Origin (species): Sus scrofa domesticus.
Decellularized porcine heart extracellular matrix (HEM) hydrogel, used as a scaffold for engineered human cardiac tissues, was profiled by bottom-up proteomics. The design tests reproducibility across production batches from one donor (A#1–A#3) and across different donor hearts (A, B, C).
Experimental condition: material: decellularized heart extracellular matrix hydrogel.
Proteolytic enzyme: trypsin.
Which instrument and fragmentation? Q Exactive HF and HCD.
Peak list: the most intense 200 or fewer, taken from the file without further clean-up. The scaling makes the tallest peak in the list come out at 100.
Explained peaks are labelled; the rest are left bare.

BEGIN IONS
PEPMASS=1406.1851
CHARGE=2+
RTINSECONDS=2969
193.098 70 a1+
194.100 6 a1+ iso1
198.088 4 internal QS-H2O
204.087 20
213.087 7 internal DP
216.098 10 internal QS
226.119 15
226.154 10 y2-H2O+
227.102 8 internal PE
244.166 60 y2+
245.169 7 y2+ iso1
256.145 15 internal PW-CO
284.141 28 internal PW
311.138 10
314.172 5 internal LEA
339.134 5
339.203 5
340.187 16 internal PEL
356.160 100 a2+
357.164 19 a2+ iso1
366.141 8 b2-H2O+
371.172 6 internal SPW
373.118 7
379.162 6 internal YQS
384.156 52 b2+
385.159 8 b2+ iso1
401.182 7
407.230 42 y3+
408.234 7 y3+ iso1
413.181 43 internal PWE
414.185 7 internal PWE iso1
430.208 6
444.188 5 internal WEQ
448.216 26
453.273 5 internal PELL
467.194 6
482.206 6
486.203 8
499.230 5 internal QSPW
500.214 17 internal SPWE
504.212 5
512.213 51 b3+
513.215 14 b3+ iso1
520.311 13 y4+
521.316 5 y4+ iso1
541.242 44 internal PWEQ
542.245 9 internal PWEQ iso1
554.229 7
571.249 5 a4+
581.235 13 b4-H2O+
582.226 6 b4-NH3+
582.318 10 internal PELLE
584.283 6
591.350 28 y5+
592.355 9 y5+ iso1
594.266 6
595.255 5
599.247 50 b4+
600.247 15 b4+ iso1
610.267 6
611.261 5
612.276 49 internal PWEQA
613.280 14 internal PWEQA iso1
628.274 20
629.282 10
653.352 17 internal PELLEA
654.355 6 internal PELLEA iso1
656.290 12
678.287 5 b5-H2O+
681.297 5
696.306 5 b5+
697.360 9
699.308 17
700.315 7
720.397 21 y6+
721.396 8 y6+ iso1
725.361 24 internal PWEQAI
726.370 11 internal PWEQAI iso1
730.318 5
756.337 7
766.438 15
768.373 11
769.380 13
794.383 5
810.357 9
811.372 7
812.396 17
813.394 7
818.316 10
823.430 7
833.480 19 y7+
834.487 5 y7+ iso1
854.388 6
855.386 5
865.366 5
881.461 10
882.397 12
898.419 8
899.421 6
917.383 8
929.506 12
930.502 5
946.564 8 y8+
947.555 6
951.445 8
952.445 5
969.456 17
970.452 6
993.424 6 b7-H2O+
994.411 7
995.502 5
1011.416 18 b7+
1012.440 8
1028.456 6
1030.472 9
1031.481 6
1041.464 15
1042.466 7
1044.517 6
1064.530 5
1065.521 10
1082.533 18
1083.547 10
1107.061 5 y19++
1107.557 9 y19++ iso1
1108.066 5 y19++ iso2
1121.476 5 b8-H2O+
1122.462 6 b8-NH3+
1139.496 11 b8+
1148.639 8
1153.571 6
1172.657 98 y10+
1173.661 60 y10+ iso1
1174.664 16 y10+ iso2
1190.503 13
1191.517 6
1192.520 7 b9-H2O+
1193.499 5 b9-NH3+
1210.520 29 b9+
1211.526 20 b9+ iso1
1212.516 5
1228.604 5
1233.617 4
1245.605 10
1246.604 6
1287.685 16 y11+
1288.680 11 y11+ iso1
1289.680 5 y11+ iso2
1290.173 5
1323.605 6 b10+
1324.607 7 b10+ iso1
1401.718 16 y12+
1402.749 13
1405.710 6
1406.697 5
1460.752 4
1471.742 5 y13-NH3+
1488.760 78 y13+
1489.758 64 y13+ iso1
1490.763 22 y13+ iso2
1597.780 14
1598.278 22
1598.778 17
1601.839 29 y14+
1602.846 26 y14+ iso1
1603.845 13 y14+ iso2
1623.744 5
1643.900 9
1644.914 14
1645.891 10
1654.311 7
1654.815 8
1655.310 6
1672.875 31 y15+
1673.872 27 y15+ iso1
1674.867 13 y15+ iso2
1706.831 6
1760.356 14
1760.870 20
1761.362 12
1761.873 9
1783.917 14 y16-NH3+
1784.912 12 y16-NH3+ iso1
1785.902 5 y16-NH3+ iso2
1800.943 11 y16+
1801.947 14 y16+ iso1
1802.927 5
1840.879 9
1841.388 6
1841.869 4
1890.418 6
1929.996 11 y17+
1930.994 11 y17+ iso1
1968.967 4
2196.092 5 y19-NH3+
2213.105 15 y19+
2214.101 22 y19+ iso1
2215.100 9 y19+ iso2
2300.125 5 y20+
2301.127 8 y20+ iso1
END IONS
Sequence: (cam)-YYQSPWEQAISNDPELLEALYPK
Assignment confidence: moderate, 75%
Other possibilities: something else (very weak, 25%)
Measured neutral mass: 2810.356 Da